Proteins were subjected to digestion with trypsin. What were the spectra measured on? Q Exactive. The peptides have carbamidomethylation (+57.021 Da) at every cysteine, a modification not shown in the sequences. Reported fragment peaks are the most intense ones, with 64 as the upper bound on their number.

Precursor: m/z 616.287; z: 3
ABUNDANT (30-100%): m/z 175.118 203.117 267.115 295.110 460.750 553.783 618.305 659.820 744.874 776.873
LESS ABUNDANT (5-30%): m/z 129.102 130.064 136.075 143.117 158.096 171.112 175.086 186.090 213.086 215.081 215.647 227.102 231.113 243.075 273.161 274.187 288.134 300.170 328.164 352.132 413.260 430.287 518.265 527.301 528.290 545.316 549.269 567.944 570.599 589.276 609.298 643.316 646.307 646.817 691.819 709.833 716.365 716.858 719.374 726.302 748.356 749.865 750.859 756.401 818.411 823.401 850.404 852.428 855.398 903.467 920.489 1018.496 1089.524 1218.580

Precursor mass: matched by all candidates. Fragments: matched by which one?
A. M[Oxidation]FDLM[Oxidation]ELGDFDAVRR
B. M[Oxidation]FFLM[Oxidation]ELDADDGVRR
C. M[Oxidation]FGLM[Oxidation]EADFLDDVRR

C
Tally of matched b and y ions: 7 for A, 6 for B and 16 for C.

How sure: almost certain
Peak labels: 175.118 = y1; 430.287 = y3; 215.647 = y3(2+); 545.316 = y4; 273.161 = y4(2+); 920.489 = y7; 460.750 = y7(2+); 518.265 = y8(2+); 553.783 = y9(2+); 618.305 = y10(2+); 691.819 = y11(2+); 748.356 = y12(2+); 776.873 = y13(2+); 850.404 = y14(2+); 295.110 = b2; 352.132 = b3; 413.260 = y3-17; 527.301 = y4-18; 528.290 = y4-17; 643.316 = y5-17; 756.401 = y6-17; 903.467 = y7-17; 1018.496 = y8-17; 1089.524 = y9-17; 1218.580 = y10-17; 609.298 = y10-18(2+); 659.820 = y11-64(2+); 716.365 = y12-64(2+); 744.874 = y13-64(2+); 818.411 = y14-64(2+); 231.113 = b2-64; 288.134 = b3-64; 267.115 = a2; 143.117 = int GL-28; 171.112 = int GL